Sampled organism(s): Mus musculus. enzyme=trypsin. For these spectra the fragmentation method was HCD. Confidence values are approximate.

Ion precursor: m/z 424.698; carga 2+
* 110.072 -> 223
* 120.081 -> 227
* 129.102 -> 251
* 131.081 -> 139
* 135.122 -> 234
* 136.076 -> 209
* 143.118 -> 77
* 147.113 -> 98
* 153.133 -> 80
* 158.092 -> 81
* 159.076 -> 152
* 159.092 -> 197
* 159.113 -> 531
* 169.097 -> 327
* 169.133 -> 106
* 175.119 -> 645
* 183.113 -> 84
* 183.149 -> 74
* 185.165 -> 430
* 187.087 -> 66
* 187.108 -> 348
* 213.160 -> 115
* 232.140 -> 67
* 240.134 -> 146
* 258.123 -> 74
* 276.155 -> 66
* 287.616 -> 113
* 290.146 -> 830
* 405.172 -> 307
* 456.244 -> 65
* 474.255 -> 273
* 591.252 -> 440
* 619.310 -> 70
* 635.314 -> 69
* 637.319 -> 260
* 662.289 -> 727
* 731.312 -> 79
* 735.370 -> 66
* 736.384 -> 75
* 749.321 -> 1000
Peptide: VSAWDDR
Assignment confidence: very strong
PTMs: none
Elemental formula: C36H53N11O13
Matched intensity: 65%
Bond coverage: 6 of 6
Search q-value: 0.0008
Organism: Mus musculus
Order taken from the database: none
Fragment assignments: 175.119 -> y1 | 290.146 -> y2 | 405.172 -> y3 | 591.252 -> y4 | 662.289 -> y5 | 749.321 -> y6 | 187.108 -> b2 | 158.092 -> y1-17 | 287.616 -> y4-17^2 | 731.312 -> y6-18 | 169.097 -> b2-18 | 240.134 -> b3-18 | 159.113 -> a2 | 131.081 -> int(SA-28) | 159.076 -> int(SA) | 258.123 -> int(AW) | 159.092 -> W immonium